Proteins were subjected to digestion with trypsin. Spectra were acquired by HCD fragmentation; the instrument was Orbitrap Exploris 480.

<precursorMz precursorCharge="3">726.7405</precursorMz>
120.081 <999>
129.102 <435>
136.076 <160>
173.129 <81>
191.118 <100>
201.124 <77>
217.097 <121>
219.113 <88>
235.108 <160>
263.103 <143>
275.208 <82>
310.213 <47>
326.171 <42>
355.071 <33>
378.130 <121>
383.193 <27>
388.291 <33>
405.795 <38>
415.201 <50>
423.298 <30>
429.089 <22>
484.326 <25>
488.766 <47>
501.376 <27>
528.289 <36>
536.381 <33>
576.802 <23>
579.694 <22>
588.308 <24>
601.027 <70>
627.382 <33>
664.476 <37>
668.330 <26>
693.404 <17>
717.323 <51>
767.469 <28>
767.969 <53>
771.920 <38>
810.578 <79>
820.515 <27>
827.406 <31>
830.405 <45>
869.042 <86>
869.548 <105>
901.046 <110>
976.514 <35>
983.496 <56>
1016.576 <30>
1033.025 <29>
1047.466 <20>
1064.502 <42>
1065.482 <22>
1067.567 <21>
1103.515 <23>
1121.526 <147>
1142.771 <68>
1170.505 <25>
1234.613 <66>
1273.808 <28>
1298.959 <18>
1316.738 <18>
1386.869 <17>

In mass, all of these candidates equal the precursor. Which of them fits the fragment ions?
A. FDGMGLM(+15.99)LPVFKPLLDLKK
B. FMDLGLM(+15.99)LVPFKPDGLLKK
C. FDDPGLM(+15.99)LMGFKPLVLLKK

C fits best. For the b and y ions, the match counts are 3 for A, 3 for B and 11 for C.

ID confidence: highly likely
Fragment assignments: 275.208 = y2, 388.291 = y3, 501.376 = y4, 810.578 = y7, 405.795 = y7^2, 1142.771 = y10, 1273.808 = y11, 767.469 = y13^2, 901.046 = y16^2, 263.103 = b2, 378.130 = b3, 129.102 = y1-H2O, 869.042 = y16-CH4SO^2, 235.108 = a2, 310.213 = internal PLV, 383.193 = internal DPGL, 415.201 = internal PGLM(+15.99), 423.298 = internal PLVL, 528.289 = internal PGLM(+15.99)L, 536.381 = internal PLVLL, 664.476 = internal PLVLLK, 120.081 = immonium F, 869.548 = y16-CH4SO^2 M+1